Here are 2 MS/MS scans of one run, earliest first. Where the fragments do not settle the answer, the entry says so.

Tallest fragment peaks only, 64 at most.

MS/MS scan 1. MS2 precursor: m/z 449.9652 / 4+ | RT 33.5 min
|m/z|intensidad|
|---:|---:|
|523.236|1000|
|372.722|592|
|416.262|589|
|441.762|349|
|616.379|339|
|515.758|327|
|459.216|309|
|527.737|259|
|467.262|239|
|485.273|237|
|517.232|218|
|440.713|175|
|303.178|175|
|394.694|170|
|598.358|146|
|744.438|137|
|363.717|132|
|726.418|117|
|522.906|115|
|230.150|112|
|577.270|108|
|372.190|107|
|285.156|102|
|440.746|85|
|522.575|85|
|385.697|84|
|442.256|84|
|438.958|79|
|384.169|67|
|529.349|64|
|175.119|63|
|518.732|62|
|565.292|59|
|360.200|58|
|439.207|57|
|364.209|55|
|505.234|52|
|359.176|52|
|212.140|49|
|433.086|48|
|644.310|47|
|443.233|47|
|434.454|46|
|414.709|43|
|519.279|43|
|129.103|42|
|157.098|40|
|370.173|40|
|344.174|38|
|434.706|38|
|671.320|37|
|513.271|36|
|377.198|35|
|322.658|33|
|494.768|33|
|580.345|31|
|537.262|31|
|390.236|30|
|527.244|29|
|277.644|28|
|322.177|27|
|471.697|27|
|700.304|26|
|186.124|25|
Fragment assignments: -
Candidate: none found
Neutral mass: 1795.832 Da

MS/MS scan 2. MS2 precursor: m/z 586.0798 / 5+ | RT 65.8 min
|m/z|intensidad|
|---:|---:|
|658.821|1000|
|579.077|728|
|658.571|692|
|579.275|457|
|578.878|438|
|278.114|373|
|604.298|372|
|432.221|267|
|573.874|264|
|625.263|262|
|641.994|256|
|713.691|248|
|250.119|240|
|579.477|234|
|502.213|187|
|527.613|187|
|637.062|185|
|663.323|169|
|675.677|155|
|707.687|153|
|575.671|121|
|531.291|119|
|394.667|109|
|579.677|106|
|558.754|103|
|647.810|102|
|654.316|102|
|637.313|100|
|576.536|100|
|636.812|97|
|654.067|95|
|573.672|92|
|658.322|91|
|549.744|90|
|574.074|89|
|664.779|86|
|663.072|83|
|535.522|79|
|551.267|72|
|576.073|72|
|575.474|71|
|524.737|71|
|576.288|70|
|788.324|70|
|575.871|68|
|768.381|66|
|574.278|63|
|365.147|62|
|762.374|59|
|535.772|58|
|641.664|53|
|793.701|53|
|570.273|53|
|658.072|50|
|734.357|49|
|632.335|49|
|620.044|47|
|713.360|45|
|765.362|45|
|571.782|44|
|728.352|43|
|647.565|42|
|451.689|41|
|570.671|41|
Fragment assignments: 250.119 -> a2, 278.114 -> b2, 365.147 -> b3, 432.221 -> y4, 531.291 -> y5, 604.298 -> y16(3+), 625.263 -> b5, 632.335 -> y6, 641.994 -> y17(3+), 675.677 -> y18(3+), 713.691 -> y19(3+), 788.324 -> b6
Candidate: NYSPYYNTIDDLKDQIVDLTVGNNK plus an aluminium ion in place of three protons (+23.958 Da), site not determined
Conf.: tentative
Neutral mass: 2925.363 Da

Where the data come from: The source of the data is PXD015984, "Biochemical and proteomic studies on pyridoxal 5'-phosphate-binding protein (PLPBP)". organism=Homo sapiens. Recorded for this sample: treatment: DSSO cross-linking. The protein sample was treated with trypsin for digestion. MS2 spectra: CID, acquired on Orbitrap Fusion ETD.